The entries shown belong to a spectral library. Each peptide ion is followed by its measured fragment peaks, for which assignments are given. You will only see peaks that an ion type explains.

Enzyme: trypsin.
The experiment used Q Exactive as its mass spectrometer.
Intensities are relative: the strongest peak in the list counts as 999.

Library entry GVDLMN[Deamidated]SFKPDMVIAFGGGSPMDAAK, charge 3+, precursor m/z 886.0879
m/z 201.124 I 94 <y_2-NH3>
m/z 213.087 I 46 <internal PD>
m/z 218.150 I 51 <y_2>
m/z 229.119 I 61 <internal DL>
m/z 262.119 I 87 <internal FGG>
m/z 272.124 I 263 <b_3>
m/z 276.171 I 57 <internal FK>
m/z 289.187 I 92 <y_3>
m/z 344.128 I 262 <internal PDM>
m/z 357.213 I 109 <a_4>
m/z 385.208 I 116 <b_4>
m/z 404.214 I 123 <y_4>
m/z 415.167 I 78 <internal PMDA>
m/z 443.196 I 118 <internal PDMV>
m/z 486.203 I 77 <internal PMDAA>
m/z 516.250 I 75 <b_5>
m/z 632.308 I 523 <y_6>
m/z 719.341 I 100 <y_7>
m/z 776.363 I 142 <y_8>
m/z 833.381 I 543 <y_9>
m/z 890.405 I 999 <y_10>
m/z 1019.465 I 39 <y_11-H2O>
m/z 1037.472 I 667 <y_11>
m/z 1090.500 I 39 <y_12-H2O>
m/z 1108.508 I 488 <y_12>
m/z 1221.593 I 74 <y_13>
m/z 1336.596 I 233 <b_12>
m/z 1435.653 I 330 <b_13>
Estimated confidence: strong, 85%

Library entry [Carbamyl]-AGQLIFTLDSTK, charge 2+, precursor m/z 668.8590
m/z 101.072 I 133 <imm(Q)>
m/z 115.051 I 246 <b_1>
m/z 120.081 I 285 <imm(F)>
m/z 129.102 I 93 <y_1-H2O>
m/z 130.086 I 29 <y_1-NH3>
m/z 147.113 I 95 <y_1>
m/z 172.072 I 69 <b_2>
m/z 186.088 I 151 <internal GQ>
m/z 187.145 I 21 <internal TL-CO>
m/z 197.128 I 38 <internal TL-H2O>
m/z 215.139 I 48 <internal TL>
m/z 248.161 I 35 <y_2>
m/z 261.161 I 25 <internal IF>
m/z 283.103 I 31 <b_3-NH3>
m/z 299.172 I 84 <internal GQL>
m/z 300.130 I 470 <b_3>
m/z 335.194 I 148 <y_3>
m/z 413.214 I 251 <b_4>
m/z 417.198 I 23 <internal TLDS>
m/z 450.221 I 188 <y_4>
m/z 477.239 I 29 <internal FTLD>
m/z 563.304 I 130 <y_5>
m/z 664.352 I 313 <y_6>
m/z 793.411 I 37 <y_7-H2O>
m/z 811.418 I 999 <y_7>
m/z 924.505 I 653 <y_8>
m/z 1037.587 I 246 <y_9>
Estimated confidence: strong, 85%

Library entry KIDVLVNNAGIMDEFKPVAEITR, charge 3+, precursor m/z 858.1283
m/z 214.191 I 24 <a_2>
m/z 215.103 I 25 <internal DV>
m/z 229.093 I 17 <internal NN>
m/z 276.170 I 36 <y_2>
m/z 300.130 I 18 <internal NNA>
m/z 302.153 I 31 <internal GIM>
m/z 328.186 I 65 <internal IDV>
m/z 339.203 I 16 <b_3-H2O>
m/z 357.152 I 18 <internal NNAG>
m/z 357.214 I 34 <b_3>
m/z 376.117 I 17 <internal MDE>
m/z 389.251 I 41 <y_3>
m/z 397.209 I 23 <internal PVAE>
m/z 427.255 I 16 <internal DVLV>
m/z 428.286 I 47 <a_4>
m/z 448.763 I 15 <b_8 2+>
m/z 456.282 I 43 <b_4>
m/z 518.295 I 26 <y_4>
m/z 541.371 I 41 <a_5>
m/z 569.369 I 37 <b_5>
m/z 589.331 I 73 <y_5>
m/z 640.440 I 24 <a_6>
m/z 668.434 I 56 <b_6>
m/z 688.399 I 36 <y_6>
m/z 718.368 I 27 <y_12 2+>
m/z 768.426 I 26 <y_7-NH3>
m/z 782.477 I 19 <b_7>
m/z 785.452 I 999 <y_7>
m/z 895.962 I 30 <y_16 2+>
m/z 913.547 I 197 <y_8>
m/z 967.556 I 19 <b_9>
m/z 1024.581 I 92 <b_10>
m/z 1059.056 I 38 <y_19 2+>
m/z 1060.617 I 158 <y_9>
m/z 1137.669 I 29 <b_11>
m/z 1189.658 I 156 <y_10>
m/z 1304.688 I 235 <y_11>
m/z 1383.721 I 25 <b_13>
m/z 1418.707 I 19 <y_12-NH3>
m/z 1435.724 I 333 <y_12>
m/z 1548.799 I 46 <y_13>
m/z 1605.836 I 278 <y_14>
m/z 1676.864 I 137 <y_15>
m/z 1790.899 I 18 <y_16>
m/z 1887.932 I 32 <y_17-NH3>
m/z 1904.956 I 154 <y_17>
m/z 2004.025 I 130 <y_18>
m/z 2331.200 I 70 <y_21>
Estimated confidence: very strong, 99%

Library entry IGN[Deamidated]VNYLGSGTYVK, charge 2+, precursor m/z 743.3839
m/z 129.103 I 78 <y_1-H2O>
m/z 130.087 I 46 <y_1-NH3>
m/z 136.076 I 118 <imm(Y)>
m/z 147.113 I 88 <y_1>
m/z 171.113 I 51 <b_2>
m/z 187.108 I 376 <internal N[Deamidated]V-CO>
m/z 215.103 I 57 <internal N[Deamidated]V>
m/z 246.181 I 99 <y_2>
m/z 250.118 I 81 <internal NY-CO>
m/z 258.145 I 28 <a_3>
m/z 272.124 I 91 <internal GN[Deamidated]V>
m/z 278.113 I 89 <internal NY>
m/z 286.140 I 85 <b_3>
m/z 329.146 I 106 <internal N[Deamidated]VN>
m/z 357.213 I 210 <a_4>
m/z 385.209 I 44 <b_4>
m/z 391.198 I 99 <internal NYL>
m/z 409.244 I 100 <y_3>
m/z 482.226 I 51 <b_5-NH3>
m/z 510.294 I 24 <y_4>
m/z 567.314 I 147 <y_5>
m/z 654.347 I 124 <y_6>
m/z 662.311 I 24 <b_6>
m/z 711.367 I 999 <y_7>
m/z 824.451 I 795 <y_8>
m/z 987.515 I 369 <y_9>
m/z 1084.531 I 77 <y_10-NH3>
m/z 1101.558 I 751 <y_10>
m/z 1200.616 I 27 <y_11>
m/z 1372.670 I 62 <y_13>
m/z 1373.673 I 67 <y_13 M+1>
Estimated confidence: very strong, 99%